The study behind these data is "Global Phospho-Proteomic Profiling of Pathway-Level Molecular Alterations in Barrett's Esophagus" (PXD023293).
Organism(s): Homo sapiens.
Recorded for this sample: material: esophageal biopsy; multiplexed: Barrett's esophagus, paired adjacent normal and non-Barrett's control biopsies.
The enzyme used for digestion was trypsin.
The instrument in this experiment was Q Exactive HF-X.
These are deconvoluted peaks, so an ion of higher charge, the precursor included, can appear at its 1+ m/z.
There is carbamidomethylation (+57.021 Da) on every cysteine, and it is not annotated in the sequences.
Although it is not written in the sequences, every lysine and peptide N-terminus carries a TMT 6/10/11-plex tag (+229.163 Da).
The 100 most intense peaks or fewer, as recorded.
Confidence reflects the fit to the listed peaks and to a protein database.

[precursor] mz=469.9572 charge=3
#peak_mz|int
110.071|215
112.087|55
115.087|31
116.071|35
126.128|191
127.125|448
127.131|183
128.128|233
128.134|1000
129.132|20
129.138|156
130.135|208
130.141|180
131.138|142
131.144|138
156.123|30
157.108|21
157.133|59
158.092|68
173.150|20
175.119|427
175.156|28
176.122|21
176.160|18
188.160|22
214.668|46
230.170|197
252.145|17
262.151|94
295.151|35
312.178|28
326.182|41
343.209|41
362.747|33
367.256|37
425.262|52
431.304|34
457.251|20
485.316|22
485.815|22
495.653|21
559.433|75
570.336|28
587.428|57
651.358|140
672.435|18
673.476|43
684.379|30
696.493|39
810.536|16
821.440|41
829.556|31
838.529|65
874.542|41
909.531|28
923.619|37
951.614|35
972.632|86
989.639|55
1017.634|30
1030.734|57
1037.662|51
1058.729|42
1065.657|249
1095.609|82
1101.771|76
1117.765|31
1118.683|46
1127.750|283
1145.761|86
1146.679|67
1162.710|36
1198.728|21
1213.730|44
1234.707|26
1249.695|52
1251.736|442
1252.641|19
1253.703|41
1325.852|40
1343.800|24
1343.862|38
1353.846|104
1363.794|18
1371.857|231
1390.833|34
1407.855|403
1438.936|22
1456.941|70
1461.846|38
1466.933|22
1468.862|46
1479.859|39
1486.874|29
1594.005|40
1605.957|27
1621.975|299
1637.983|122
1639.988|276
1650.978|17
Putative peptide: KHNLNPAR
How sure: 99%
Modifications: only the fixed ones
Elemental formula: C56[13C]8H108N18[15N]2O15
Calculated mass: 1406.8512 Da
Error: -1.0 ppm
Matched intensity: 56%
Measured neutral mass: 1406.850 Da
Order taken from the database: none
Explained peaks:
- reporter ion, 128.134
- reporter ion, 127.125
- y1, 175.119
- precursor, 1407.855
- b5, 1065.657
- reporter ion, 128.128
- H immonium, 110.071
- reporter ion, 130.135
- cleaved tag, 230.170
- reporter ion, 126.128
- reporter ion, 127.131
- reporter ion, 130.141
- reporter ion, 129.138
- reporter ion, 131.138
- reporter ion, 131.144
- a1, 559.433
- y1-NH3, 158.092
- b3, 838.529
- b1, 587.428
- R-NH3 immonium, 112.087
- a5, 1037.662
- y3-NH3, 326.182
- y7, 821.440
- y3, 343.209
- a2, 696.493
- a4, 923.619
- b6, 1162.710
- b4, 951.614
- b2++, 362.747
- y6, 684.379
- y5, 570.336
- y1 M+1, 176.122
- y1-H2O, 157.108
- reporter ion, 129.132
- y4, 457.251
- a3, 810.536